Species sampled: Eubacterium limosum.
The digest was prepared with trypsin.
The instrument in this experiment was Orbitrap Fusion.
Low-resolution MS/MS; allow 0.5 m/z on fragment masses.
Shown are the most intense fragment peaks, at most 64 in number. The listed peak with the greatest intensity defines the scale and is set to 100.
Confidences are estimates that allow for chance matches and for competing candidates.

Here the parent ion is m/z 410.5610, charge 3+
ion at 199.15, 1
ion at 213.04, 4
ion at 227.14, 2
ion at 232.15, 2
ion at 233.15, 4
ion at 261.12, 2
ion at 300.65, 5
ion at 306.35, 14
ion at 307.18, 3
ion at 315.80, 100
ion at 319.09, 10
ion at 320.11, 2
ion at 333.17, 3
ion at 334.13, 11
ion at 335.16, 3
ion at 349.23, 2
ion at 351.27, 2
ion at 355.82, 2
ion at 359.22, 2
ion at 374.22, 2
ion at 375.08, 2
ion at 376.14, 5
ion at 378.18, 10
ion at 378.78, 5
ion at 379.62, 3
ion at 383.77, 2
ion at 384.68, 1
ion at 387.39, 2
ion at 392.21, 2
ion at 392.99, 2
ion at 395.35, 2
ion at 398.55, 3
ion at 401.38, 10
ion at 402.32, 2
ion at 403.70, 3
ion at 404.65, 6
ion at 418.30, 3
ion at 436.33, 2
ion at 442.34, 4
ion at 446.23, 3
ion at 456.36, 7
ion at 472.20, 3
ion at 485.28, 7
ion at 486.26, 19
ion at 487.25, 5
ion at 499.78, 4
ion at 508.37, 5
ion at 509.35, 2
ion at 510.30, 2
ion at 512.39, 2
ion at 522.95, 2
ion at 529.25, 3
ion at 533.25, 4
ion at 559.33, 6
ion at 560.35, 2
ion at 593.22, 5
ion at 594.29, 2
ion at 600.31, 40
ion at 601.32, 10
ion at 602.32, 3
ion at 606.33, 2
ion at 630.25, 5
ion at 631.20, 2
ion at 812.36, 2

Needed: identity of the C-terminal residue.
Arginine [R].

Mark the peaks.
319.09 is y(3) | 418.30 is y(4) | 533.25 is y(5) | 630.25 is y(6) | 315.80 is y(6)²⁺ | 436.33 is y(9)²⁺ | 486.26 is y(10)²⁺ | 472.20 is b(4) | 529.25 is b(5) | 600.31 is b(6) | 300.65 is b(6)²⁺ | 349.23 is b(7)²⁺ | 812.36 is b(8) | 456.36 is b(9)²⁺ | 499.78 is b(10)²⁺ | 601.32 is b(6)+i | 631.20 is y(6)+i

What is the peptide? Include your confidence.
  KMVLGAPDVSGR - 99%

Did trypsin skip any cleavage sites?
1, on the C-terminal side of K1.

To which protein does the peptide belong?
Selenate reductase subunit YgfK (B2M23_18870, A0AAC9QXC5), residues 740 to 751 (shared; other genes: 1).

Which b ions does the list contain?
b4, b5, b6, b7, b8, b9 and b10.